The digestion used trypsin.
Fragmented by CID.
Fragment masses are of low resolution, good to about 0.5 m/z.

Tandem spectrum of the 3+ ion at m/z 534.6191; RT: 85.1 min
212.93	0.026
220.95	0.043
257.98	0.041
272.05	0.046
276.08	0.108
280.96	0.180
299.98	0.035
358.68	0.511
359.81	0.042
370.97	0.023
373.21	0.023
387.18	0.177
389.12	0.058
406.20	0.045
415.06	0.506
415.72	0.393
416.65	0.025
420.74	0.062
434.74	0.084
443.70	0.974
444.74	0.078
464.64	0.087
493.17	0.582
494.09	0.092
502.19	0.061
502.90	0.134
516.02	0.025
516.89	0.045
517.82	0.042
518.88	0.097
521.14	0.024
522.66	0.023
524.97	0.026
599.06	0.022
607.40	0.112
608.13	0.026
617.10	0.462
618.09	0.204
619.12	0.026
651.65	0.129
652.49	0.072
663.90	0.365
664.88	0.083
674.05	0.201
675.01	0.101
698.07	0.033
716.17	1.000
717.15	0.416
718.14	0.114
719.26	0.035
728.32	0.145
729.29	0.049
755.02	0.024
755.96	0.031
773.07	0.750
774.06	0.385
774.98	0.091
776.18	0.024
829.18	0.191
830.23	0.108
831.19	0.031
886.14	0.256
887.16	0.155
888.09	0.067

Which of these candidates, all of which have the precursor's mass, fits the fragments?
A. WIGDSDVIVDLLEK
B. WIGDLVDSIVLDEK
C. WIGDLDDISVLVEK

A.

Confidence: firm, 99%
Peak labels:
mz,ion
276.08,y(2)
389.12,y(3)
502.19,y(4)
617.10,y(5)
716.17,y(6)
358.68,y(6)^2+
829.18,y(7)
415.06,y(7)^2+
464.64,y(8)^2+
651.65,y(12)^2+
299.98,b(2)
674.05,b(6)
773.07,b(7)
387.18,b(7)^2+
886.14,b(8)
443.70,b(8)^2+
493.17,b(9)^2+
607.40,b(11)^2+
663.90,b(12)^2+
728.32,b(13)^2+
257.98,y(2)-H2O
370.97,y(3)-H2O
434.74,b(8)-H2O^2+
272.05,a(2)
618.09,y(5) 13C
675.01,b(6) 13C
717.15,y(6) 13C
774.06,b(7) 13C
830.23,y(7) 13C
887.16,b(8) 13C